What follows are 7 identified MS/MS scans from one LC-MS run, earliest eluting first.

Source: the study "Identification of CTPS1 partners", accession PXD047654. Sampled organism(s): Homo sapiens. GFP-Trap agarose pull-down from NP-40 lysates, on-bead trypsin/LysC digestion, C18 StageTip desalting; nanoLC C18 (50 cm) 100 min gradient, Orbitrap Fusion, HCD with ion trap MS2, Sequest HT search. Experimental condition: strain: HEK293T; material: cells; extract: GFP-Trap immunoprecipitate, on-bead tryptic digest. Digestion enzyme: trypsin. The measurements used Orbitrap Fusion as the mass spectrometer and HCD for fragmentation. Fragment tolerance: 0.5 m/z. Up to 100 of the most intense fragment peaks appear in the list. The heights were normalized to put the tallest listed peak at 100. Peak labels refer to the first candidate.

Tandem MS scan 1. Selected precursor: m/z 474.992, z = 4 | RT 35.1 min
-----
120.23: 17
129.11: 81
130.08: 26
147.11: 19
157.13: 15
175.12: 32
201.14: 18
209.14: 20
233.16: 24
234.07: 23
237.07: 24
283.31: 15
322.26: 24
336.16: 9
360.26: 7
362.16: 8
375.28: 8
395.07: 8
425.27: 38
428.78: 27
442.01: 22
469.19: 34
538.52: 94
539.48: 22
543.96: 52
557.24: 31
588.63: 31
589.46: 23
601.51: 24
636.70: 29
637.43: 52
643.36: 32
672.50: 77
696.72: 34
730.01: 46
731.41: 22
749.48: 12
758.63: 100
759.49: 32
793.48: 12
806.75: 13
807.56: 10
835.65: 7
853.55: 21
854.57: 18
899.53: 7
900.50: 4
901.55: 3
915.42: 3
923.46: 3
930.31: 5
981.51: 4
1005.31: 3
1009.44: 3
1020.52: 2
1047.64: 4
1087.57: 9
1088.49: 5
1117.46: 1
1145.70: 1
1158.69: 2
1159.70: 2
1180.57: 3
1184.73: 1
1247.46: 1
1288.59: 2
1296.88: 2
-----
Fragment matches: y1+ +R 175.12 | y2+ +F 322.26 | y3+ +F 469.19 | y8++ 543.96 | y9++ +D 601.51 | y10++ +A 636.70 | y10+++ 425.27 | y11++ +A 672.50 | y12++ +D 730.01 | y13++ +G 758.63 | y14++ +P 806.75 | y14+++ 538.52 | y15++ +G 835.65 | y1-H2O+ 157.13 | y13-H2O++ 749.48 | b12-H2O+ 1020.52 | immonium F 120.23
Best match: IGGGPGDAADVQRHPFFR
Confidence: confident
Could also be: none in contention
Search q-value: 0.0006

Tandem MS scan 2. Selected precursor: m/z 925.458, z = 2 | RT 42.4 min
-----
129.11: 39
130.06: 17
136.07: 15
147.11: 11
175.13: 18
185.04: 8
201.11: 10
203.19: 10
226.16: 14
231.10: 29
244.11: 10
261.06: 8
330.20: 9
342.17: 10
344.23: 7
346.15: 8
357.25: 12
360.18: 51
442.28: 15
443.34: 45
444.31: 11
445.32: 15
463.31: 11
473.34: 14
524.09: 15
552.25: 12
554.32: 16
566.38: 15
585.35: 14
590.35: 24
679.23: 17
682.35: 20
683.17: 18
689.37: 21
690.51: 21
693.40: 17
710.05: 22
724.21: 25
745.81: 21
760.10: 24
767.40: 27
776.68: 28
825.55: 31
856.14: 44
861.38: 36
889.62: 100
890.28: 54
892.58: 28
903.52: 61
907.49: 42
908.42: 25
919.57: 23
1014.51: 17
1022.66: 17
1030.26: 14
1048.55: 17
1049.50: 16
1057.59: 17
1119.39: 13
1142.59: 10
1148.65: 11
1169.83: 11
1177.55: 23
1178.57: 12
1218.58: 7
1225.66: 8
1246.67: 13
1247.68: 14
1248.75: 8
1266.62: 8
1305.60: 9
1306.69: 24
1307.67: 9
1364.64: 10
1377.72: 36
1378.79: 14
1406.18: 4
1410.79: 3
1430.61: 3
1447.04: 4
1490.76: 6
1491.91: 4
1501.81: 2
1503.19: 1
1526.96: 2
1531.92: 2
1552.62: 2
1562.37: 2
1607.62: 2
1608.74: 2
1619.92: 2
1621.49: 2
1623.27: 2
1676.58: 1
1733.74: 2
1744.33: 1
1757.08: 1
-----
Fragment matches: y1+ +K 147.11 | y3+ +KA 346.15 | y4+ +P 443.34 | y5+ +F 590.35 | y8+ +ETV 919.57 | y9+ +E 1048.55 | y10+ +E 1177.55 | y11+ +E 1306.69 | y12+ +A 1377.72 | y13+ +I 1490.76 | y14+ +E 1619.92 | b2+ +TE 231.10 | b3+ +E 360.18 | b4+ +I 473.34 | y1-H2O+ 129.11 | y2-NH3+ 201.11 | b3-H2O+ 342.17 | a2+ 203.19 | a4+ 445.32 | y6+ or y12++ 689.37 | y4+ iso1 444.31 | y10+ iso1 1178.57 | y11+ iso1 1307.67 | y12+ iso1 1378.79 | y13+ iso1 1491.91
Best match: TEEIAEEEETVFPKAK
Confidence: confident
Could also be: none in contention
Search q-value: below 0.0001

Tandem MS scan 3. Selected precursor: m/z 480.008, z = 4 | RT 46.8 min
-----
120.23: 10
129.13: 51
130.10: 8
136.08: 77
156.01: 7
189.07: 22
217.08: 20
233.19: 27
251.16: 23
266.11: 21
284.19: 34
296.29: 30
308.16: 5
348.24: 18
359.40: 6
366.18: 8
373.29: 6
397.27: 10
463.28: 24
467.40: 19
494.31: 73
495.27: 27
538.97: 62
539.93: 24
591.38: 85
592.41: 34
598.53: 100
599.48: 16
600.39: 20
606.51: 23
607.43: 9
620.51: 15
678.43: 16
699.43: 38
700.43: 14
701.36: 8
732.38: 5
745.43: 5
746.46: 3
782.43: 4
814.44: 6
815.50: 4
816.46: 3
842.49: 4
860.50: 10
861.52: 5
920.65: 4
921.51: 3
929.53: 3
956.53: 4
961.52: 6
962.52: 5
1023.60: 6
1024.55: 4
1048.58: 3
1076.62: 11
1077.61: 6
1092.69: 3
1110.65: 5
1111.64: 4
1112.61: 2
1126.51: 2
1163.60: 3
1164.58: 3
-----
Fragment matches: y2+ +HK 284.19 | y3+ +L 397.27 | y4+ +P 494.31 | y5+ +P 591.38 | y5++ 296.29 | y6+ +S 678.43 | y8+ +DY 956.53 | b2+ +SE 217.08 | b7+ 814.44 | b8+ +F 961.52 | b9+ +D 1076.62 | b9++ 538.97 | b10++ +Y 620.51 | y1-H2O+ 129.13 | y2-H2O+ 266.11 | a2+ 189.07 | immonium F 120.23 | immonium Y 136.08 | y4+ iso1 495.27 | y5+ iso1 592.41 | b7+ iso1 815.50 | b9+ iso1 1077.61
Best match: SEKLKDLFDYSPPLHK
Confidence: confident
Could also be: none in contention
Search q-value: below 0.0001

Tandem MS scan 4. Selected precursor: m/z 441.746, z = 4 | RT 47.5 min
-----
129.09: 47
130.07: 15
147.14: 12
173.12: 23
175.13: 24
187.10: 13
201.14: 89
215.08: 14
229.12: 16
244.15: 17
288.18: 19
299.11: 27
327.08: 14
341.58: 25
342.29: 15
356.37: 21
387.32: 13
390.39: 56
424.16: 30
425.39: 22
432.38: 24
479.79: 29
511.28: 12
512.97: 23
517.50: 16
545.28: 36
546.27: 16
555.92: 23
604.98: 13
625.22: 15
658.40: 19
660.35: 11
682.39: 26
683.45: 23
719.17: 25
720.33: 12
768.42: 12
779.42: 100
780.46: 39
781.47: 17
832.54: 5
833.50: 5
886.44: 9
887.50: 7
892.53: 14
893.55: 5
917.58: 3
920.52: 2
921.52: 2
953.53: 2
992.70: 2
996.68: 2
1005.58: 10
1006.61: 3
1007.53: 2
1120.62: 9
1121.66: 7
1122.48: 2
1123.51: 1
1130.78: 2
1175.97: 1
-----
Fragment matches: y1+ +R 175.13 | y2+ +L 288.18 | y4+ +QE 545.28 | y5+ +H 682.39 | y6+ +P 779.42 | y6++ 390.39 | y7+ +L 892.53 | y8+ +L 1005.58 | y9+ +D 1120.62 | y10++ +K 625.22 | y12++ +ST 719.17 | y12+++ 479.79 | y13+++ +I 517.50 | y14+++ +D 555.92 | b2+ +VD 215.08 | a2+ 187.10 | y4+ iso1 546.27 | y6+ iso1 780.46 | y7+ iso1 893.55 | y8+ iso1 1006.61 | y9+ iso1 1121.66
Best match: VDISTKDLLPHQELR
Confidence: confident
Could also be: none in contention
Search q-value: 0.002

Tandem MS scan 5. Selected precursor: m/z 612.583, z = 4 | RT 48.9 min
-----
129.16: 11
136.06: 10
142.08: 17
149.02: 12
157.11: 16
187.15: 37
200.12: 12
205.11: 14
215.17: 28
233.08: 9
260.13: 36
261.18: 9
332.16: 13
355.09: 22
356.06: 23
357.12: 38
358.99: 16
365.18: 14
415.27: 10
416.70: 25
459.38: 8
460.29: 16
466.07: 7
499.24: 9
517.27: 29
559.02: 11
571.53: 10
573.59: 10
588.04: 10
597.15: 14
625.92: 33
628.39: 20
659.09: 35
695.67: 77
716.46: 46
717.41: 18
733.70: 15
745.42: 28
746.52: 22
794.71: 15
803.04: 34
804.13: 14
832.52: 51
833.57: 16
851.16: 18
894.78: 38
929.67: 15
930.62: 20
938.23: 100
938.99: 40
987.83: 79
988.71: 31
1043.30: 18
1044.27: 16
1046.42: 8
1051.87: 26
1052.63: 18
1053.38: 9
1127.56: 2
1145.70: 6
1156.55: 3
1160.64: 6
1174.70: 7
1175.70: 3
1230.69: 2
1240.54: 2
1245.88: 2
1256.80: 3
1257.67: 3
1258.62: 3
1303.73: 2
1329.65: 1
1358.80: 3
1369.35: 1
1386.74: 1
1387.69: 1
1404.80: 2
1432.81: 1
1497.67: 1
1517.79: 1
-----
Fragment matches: y3+ +GQK 332.16 | y4+ +K 460.29 | y5+ +G 517.27 | y7+ +AQ 716.46 | y7++ 358.99 | y8++ +I 415.27 | y9+ +T 930.62 | y9++ 466.07 | y11+ +PF 1174.70 | y11++ 588.04 | y12+ +E 1303.73 | y14++ +QR 794.71 | y15++ +L 851.16 | y16++ +S 894.78 | y17++ +S 938.23 | y17+++ 625.92 | y18++ +V 987.83 | y18+++ 659.09 | y19++ +Q 1051.87 | y20+++ +M 745.42 | b2+ +LT 215.17 | b13+ 1517.79 | y1-H2O+ 129.16 | b10-NH3+ 1127.56 | b11-NH3+ 1256.80 | a2+ 187.15 | a8+ 832.52 | y6-NH3+ or b11-H2O++ 628.39 | y7+ iso1 717.41 | y11+ iso1 1175.70 | b11-NH3+ iso1 1257.67
Best match: LTMQVSSLQREPFTIAQGKGQK
Confidence: confident
Could also be: none in contention
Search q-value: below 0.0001

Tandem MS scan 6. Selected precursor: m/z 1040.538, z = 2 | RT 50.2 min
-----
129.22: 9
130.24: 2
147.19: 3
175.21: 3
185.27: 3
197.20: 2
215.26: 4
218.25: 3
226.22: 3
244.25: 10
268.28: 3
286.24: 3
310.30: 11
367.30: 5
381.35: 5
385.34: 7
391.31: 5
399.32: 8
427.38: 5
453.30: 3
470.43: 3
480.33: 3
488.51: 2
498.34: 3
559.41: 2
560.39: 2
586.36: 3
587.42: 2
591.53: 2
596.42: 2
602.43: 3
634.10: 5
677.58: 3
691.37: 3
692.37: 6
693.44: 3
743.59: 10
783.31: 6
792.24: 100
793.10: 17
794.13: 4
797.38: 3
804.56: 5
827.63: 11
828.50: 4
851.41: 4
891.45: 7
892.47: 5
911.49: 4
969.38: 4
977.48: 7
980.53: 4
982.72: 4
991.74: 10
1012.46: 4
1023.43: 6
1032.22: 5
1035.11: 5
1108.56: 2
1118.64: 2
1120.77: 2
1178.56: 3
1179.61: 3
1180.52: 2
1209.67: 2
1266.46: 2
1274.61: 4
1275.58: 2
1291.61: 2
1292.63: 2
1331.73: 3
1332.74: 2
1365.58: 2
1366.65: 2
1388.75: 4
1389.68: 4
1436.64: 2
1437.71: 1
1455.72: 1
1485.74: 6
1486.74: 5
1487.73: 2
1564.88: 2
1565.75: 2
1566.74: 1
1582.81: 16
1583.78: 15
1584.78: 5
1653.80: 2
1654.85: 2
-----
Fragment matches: y1+ +K 147.19 | y2+ +A 218.25 | y9+ 804.56 | y10+ +S 891.45 | y14+ 1274.61 | y15+ +G 1331.73 | y16+ +G 1388.75 | y17+ +P 1485.74 | y17++ 743.59 | y18+ +P 1582.81 | y18++ 792.24 | y19+ +A 1653.80 | y19++ 827.63 | b2+ +LT 215.26 | b4+ +LV 427.38 | b5+ +A 498.34 | b7+ +PP 692.37 | y1-H2O+ 129.22 | y6-NH3+ 586.36 | y18-NH3+ 1565.75 | b2-H2O+ 197.20 | b3-H2O+ 310.30 | b5-H2O+ 480.33 | a4+ 399.32 | a5+ 470.43 | b7+ iso1 693.44 | y14+ iso1 1275.58 | y15+ iso1 1332.74 | y16+ iso1 1389.68 | y17+ iso1 1486.74 | y18-NH3+ iso1 1566.74 | y18+ iso1 1583.78 | y19+ iso1 1654.85
Best match: LTLVAPPGGPNGDSSGGTQGVAK
Confidence: confident
Could also be: none in contention
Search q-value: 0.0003

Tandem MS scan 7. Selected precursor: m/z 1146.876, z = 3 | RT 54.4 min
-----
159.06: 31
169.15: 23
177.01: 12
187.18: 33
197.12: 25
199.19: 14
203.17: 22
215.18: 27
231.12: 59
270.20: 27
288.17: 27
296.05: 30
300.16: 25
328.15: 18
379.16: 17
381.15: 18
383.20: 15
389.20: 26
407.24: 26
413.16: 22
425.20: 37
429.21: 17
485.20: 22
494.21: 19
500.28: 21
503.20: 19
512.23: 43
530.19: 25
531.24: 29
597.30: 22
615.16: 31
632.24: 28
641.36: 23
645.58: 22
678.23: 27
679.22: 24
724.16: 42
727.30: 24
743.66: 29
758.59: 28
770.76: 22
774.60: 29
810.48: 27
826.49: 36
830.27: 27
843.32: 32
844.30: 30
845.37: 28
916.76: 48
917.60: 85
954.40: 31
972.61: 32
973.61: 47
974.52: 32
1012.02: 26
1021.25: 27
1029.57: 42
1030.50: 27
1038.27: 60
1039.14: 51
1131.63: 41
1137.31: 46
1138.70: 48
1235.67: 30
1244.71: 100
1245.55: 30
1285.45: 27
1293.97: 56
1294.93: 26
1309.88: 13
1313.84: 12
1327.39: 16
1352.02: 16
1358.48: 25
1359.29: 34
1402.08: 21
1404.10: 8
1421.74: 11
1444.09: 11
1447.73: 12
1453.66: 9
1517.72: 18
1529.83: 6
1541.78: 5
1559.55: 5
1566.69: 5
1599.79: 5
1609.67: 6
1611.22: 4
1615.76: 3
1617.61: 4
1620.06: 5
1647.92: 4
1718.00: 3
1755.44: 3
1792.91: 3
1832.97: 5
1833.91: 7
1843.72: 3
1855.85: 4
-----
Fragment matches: y2+ +GT 177.01 | y4+ +TE 407.24 | y7+ +STE 724.16 | y17+ 1792.91 | y26++ 1404.10 | b2+ +LT 215.18 | b4+ +SS 389.20 | b5+ +N 503.20 | b6+ +E 632.24 | b9++ +INK 494.21 | b11+ +EK 1244.71 | b14++ +SDT 774.60 | b16+ +VA 1718.00 | b17+ +D 1832.97 | b17++ 916.76 | b18++ +I 973.61 | b19++ +E 1038.27 | b24++ 1293.97 | b25++ +E 1358.48 | b26++ +S 1402.08 | y3-H2O+ 288.17 | b2-H2O+ 197.12 | b5-H2O+ 485.20 | b7-H2O+ 727.30 | b14-H2O+ 1529.83 | b21-H2O++ 1137.31 | a2+ 187.18 | b11+ iso1 1245.55 | b17+ iso1 1833.91
Best match: LTSSNEINKEKSDTVADIESEPVVESTETEGT
Confidence: confident
Could also be: none in contention
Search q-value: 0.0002